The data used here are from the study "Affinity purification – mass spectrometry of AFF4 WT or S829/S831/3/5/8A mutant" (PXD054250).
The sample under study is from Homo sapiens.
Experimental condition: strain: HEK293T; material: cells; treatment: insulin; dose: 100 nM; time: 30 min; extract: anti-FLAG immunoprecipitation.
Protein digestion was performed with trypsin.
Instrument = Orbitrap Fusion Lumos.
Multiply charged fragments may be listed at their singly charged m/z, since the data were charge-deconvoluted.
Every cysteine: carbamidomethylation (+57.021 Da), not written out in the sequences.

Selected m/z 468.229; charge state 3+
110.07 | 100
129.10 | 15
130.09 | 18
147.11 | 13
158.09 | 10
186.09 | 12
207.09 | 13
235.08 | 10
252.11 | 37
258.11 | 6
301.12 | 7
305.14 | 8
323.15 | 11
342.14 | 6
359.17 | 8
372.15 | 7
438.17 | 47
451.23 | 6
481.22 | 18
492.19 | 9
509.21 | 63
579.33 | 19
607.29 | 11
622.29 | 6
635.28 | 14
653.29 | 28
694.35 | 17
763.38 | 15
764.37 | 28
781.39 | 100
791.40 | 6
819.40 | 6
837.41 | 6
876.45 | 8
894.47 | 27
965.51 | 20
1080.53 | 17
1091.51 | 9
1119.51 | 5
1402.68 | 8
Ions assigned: {"y1": 147.11, "y4": 579.33, "y5": 694.35, "y6": 781.39, "y7": 894.47, "y8": 965.51, "y9": 1080.53, "b2": 252.11, "b3": 323.15, "b4": 438.17, "b5": 509.21, "b6": 622.29, "y1-18": 129.10, "y1-17": 130.09, "y6-18": 763.38, "y6-17": 764.37, "b2-17": 235.08, "b3-18": 305.14, "b5-17": 492.19, "a5": 481.22, "precursor": 1402.68, "int. NA-28": 158.09, "int. NA": 186.09, "int. ADA": 258.11, "int. NAD": 301.12, "int. SDR": 359.17, "int. NADA": 372.15, "H immonium": 110.07}
Shortlist: {"HNADALSDRFEK": "99%"}
Mods: none | Calculated monoisotopic mass: 1401.6637 Da | Share of listed intensity explained: 85% | Bonds covered: 8 of 11 | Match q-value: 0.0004 | From protein: AF4/FMR2 family member 4 (AFF4, Q9UHB7) | Measured neutral mass: 1401.665 Da